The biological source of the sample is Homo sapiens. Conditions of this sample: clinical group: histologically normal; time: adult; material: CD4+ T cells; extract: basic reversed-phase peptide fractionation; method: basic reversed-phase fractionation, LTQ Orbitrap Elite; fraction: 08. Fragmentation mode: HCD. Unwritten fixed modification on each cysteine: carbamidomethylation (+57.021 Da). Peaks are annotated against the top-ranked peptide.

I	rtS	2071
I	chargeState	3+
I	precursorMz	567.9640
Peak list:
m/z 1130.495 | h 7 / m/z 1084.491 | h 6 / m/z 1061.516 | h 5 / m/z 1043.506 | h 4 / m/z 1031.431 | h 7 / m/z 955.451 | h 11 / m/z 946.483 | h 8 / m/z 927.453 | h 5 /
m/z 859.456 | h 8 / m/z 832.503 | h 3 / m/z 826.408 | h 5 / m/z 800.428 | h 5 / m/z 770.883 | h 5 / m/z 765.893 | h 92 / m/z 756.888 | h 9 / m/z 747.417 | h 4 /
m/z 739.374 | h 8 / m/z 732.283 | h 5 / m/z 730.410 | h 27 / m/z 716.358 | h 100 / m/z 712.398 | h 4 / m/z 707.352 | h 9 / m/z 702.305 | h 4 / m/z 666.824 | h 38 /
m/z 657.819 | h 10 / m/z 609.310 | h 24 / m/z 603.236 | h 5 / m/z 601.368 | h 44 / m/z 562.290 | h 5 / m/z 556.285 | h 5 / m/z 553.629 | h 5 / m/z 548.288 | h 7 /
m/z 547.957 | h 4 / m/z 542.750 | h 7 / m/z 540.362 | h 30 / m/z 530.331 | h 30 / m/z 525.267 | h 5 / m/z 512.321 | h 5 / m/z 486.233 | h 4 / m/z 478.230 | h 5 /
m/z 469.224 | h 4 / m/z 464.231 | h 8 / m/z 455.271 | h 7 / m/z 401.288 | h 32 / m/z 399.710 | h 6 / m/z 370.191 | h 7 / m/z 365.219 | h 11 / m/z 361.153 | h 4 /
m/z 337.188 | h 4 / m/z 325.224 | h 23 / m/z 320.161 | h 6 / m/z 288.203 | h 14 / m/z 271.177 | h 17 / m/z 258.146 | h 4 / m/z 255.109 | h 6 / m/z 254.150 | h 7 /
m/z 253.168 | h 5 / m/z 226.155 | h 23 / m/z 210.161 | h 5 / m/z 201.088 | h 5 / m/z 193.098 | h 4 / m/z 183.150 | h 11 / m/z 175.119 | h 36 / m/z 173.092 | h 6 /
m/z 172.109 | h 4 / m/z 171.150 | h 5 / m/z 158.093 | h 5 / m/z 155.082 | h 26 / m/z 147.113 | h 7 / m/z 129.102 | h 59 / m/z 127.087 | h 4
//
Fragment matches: 716.358 y12(2+), 765.893 y13(2+), 601.368 y5, 666.824 y11(2+), 175.119 y1, 401.288 y3, 530.331 y4, 730.410 y6, 609.310 y10(2+), 271.177 b2, 288.203 y2, 955.451 b8-NH3, 657.819 y11-H2O(2+), 707.352 y12-H2O(2+), 756.888 y13-H2O(2+), 859.456 y7, 739.374 b6-NH3, 946.483 y8, 542.750 b9-NH3(2+), 370.191 b6-NH3(2+), 254.150 b2-NH3, 1084.491 b9-NH3, 173.092 int(EA-CO), 562.290 precursor-NH3(3+), 201.088 int(EA), 1061.516 y9, 826.408 b7-NH3, 253.168 b2-H2O, 158.093 y1-NH3, 478.230 b8-NH3(2+), 512.321 y4-H2O, 712.398 y6-H2O, 486.233 int(VDRD), 127.087 b2-H2O(2+), 1043.506 y9-H2O, 172.109 b1
Best hit: (carb)-KVVDRDSEEAEIIR [almost certain]
PTMs: carbamylation on the N-terminus; Elemental formula: C70H120N22O27; Monoisotopic mass: 1700.8693 Da; Explained intensity: 65%; Organism: Homo sapiens; Stretches of unproven order: none